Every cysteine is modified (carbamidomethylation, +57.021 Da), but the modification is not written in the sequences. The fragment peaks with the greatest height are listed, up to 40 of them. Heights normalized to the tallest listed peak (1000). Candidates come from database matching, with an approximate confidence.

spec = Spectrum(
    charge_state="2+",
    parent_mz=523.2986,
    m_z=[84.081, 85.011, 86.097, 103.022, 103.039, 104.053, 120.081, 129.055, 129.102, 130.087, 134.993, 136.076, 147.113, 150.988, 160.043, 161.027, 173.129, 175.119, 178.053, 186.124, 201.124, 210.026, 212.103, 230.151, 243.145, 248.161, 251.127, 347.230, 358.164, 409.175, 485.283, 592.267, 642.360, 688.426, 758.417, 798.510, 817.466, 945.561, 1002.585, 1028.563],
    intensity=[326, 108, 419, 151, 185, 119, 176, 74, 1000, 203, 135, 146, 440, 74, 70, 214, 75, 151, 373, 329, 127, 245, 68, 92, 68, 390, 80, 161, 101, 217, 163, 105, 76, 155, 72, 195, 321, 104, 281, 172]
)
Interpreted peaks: 84.081 imm. K-17; 86.097 imm. L/I; 129.102 y1-18; 130.087 y1-17; 147.113 y1; 212.103 b2-17; 230.151 y2-18; 248.161 y2; 347.230 y3; 358.164 internal EDL; 688.426 y6; 817.466 y7; 945.561 y8
Top hit: [Carbamyl]-GKEDLLVTK, good
PTMs: carbamylation on the N-terminus | Calculated mass: 1044.5815 Da | Precursor mass error: +1.1 ppm | Backbone bonds with an ion: 6 of 8 | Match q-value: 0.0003 | Source protein: rRNA 2'-O-methyltransferase fibrillarin (NOP1, P15646) | Stretches of unproven order: D4-L6

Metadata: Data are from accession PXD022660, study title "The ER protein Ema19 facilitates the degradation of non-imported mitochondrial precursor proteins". Organisms in this study: Chlamydomonas reinhardtii and Saccharomyces cerevisiae. The study asks how the ER membrane protein Ema19 affects the fate of mitochondrial precursor proteins that fail to be imported in yeast. The sample: material: cell lysate; medium: full medium with 2% glucose; extract: GFP-Trap co-immunoprecipitation, on-bead tryptic digest. The proteins were cleaved with trypsin. Instrument | Q Exactive HF. Peaks come from MaxQuant's processed lists, in which most multiply charged fragments are given as 1+.